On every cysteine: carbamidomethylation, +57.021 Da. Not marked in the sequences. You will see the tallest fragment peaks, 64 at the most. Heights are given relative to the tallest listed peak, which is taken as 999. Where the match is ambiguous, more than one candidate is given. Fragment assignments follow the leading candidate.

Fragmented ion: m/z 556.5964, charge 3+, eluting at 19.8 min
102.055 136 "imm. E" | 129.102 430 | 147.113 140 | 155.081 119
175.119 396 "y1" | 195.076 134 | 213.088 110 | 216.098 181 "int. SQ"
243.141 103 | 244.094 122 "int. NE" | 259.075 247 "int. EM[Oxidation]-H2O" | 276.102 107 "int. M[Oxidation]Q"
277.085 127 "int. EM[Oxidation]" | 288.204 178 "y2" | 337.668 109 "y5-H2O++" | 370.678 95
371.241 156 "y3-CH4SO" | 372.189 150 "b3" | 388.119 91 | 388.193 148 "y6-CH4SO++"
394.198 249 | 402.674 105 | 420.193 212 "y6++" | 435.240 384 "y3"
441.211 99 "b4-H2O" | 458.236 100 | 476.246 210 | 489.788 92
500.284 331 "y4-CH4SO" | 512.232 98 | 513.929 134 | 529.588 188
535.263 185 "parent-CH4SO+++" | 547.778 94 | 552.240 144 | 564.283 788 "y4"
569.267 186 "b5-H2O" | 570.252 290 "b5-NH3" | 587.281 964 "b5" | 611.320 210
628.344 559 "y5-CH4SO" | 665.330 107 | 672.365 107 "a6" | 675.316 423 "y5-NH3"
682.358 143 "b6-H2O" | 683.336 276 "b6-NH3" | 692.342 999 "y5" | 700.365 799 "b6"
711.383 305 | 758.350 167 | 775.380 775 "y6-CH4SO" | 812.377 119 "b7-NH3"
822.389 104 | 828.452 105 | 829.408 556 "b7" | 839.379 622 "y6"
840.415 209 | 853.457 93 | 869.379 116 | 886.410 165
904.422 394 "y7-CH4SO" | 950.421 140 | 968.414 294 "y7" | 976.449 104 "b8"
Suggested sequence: KNESQLEM[Oxidation]QEM[Oxidation]IR
Match confidence: firm
Error: +1.1 ppm; Intensity explained: 73%; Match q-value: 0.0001; Source protein: Lipocalin/cytosolic fatty-acid binding domain-containing protein (KIW84_020379, A0A9D4YAG4); Protein positions: 186-198; Taxon: Pisum sativum; Order not fixed by the main ion series: K1-E3, S4-Q5

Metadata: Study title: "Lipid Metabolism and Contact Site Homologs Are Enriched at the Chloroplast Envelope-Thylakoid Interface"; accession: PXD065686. The biological material was derived from Lathyrus oleraceus. Conditions of this sample: material: chloroplast membrane fraction; extract: sucrose gradient membrane fraction, in-gel tryptic digest. Proteins were subjected to digestion with trypsin. Spectrometer: Orbitrap Eclipse.